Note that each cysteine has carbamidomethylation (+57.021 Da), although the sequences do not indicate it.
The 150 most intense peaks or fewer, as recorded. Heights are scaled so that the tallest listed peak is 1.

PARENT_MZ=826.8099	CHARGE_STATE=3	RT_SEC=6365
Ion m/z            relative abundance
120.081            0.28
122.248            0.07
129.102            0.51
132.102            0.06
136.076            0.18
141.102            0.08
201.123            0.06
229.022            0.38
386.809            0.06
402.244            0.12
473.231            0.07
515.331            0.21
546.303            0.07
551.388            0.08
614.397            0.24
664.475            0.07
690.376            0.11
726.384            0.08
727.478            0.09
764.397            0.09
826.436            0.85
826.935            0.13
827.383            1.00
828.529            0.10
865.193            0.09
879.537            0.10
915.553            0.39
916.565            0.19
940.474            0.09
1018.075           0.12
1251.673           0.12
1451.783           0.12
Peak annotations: 132.102 y(1)+, 402.244 y(3)+, 515.331 y(4)+, 614.397 y(5)+, 727.478 y(6)+, 828.529 y(7)+, 915.553 y(8)+, 551.388 b(5)+, 664.475 b(6)+, 690.376 b(13)++, 916.565 y(8)+ 13C
ID: KPLVIIAEDVDGEALSTLVLNRL, 90%
Modified residues: none
Formula: C111H192N28O35
Error: -1.1 ppm
Bonds covered: 10 of 22
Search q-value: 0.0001
From protein: 60 kDa heat shock protein, mitochondrial (HSPD1, P10809)
Position in protein: 269-291
Protein's organism: Homo sapiens
Neutral mass: 2477.408 Da
Residues whose order the peaks leave open: K1-I5, A7-E13, A14-L15, N21-R22

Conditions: The origin of the sample is Homo sapiens. Conditions of this sample: material: frontal cortex; clinical group: Alzheimer's disease. Protease for the digest: Lys-N. The instrument was Orbitrap Eclipse, and the fragmentation method was HCD.